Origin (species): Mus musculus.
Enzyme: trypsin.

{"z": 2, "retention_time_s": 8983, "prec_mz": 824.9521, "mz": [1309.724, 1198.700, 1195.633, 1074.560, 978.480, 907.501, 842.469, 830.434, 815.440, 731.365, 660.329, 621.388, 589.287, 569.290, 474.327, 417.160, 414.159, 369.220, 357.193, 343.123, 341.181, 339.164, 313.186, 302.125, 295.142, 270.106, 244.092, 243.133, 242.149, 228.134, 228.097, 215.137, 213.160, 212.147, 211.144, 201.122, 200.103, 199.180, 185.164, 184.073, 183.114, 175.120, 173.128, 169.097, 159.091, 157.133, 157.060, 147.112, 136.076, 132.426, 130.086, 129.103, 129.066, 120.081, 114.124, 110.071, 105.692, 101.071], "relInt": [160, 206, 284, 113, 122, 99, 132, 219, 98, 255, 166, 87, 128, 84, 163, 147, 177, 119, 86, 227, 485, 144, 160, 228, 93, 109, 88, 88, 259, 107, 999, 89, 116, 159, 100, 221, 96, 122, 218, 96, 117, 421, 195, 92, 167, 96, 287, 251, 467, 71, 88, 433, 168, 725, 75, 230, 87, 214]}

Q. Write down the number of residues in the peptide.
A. 14 residues in total.

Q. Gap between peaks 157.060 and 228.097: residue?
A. Peak-to-peak difference 71.037; matches alanine (A), residue mass 71.037.

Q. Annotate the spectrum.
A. 147.112 -> y_1, 474.327 -> y_4, 621.388 -> y_5, 1195.633 -> y_10, 157.060 -> b_1, 228.097 -> b_2, 341.181 -> b_3, 569.290 -> b_5, 129.103 -> y_1-H2O, 130.086 -> y_1-NH3, 129.066 -> a_1, 200.103 -> a_2, 313.186 -> a_3, 101.071 -> imm Q, 120.081 -> imm F

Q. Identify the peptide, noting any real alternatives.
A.
1. (fo)-QALIDMNTLFTLLK (0.90)